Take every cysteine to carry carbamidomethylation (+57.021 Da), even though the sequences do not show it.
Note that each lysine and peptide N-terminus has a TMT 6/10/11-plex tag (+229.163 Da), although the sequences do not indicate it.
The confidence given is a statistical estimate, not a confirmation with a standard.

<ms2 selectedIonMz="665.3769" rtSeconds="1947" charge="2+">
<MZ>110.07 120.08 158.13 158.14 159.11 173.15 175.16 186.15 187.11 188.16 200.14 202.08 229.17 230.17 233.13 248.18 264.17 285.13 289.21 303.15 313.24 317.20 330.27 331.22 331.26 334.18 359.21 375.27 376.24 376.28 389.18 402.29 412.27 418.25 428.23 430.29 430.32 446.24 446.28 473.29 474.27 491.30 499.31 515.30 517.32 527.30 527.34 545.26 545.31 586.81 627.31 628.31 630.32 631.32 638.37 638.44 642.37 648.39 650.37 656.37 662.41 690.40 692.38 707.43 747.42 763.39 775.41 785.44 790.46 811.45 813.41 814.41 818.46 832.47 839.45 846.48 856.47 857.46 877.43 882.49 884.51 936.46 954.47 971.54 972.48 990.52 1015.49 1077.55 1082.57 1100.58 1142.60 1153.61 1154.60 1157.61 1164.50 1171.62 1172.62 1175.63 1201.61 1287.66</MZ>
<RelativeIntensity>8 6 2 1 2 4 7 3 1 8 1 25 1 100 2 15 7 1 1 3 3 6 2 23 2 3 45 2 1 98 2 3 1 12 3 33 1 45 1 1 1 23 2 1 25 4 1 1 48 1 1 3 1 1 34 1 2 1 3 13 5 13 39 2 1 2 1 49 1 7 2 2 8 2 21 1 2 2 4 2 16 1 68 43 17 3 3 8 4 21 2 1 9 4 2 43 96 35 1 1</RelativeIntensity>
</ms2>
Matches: {"ESVFFN[Deamidated]K": "secure, 99%"}
Modifications: deamidation on N6
Formula: C57[13C]8H98N10[15N]2O17
Bond coverage: 6 of 6
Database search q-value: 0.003
Protein: Uncharacterized protein (EG352_13440, A0AAD0YXD9)
Protein positions: 79-85
Order not fixed by the main ion series: none
Identified fragments:
120.08	immonium F
159.11	internal SV-CO
187.11	internal SV
230.17	cleaved tag
331.22	a1+
334.18	internal SVF
359.21	b1+
376.28	y1+
418.25	a2+
428.23	b2-H2O+
446.24	b2+
473.29	y2-H2O+
474.27	y2-NH3+
491.30	y2+
517.32	a3+
527.30	b3-H2O+
545.31	b3+
638.37	y3+
656.37	prec-H2O++
692.38	b4+
785.44	y4+
811.45	a5+
839.45	b5+
884.51	y5+
936.46	b6-H2O+
954.47	b6+
971.54	y6+

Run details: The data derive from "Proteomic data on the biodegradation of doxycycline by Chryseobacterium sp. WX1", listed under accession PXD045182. The sample under study is from Chryseobacterium sp. P567. Cells lysed in 8 M urea/1% SDS with sonication, BCA quantified, reduced, alkylated, digested; peptides TMT-labelled, pooled, fractionated by high-pH C18 UPLC; fractions analysed on Orbitrap Exploris 480. Sample details: strain: WX1; material: cells; time: 24 h; medium: doxycycline degradation medium. The sample was digested using trypsin. Peptides were fragmented with HCD and the spectra were recorded on Orbitrap Exploris 480.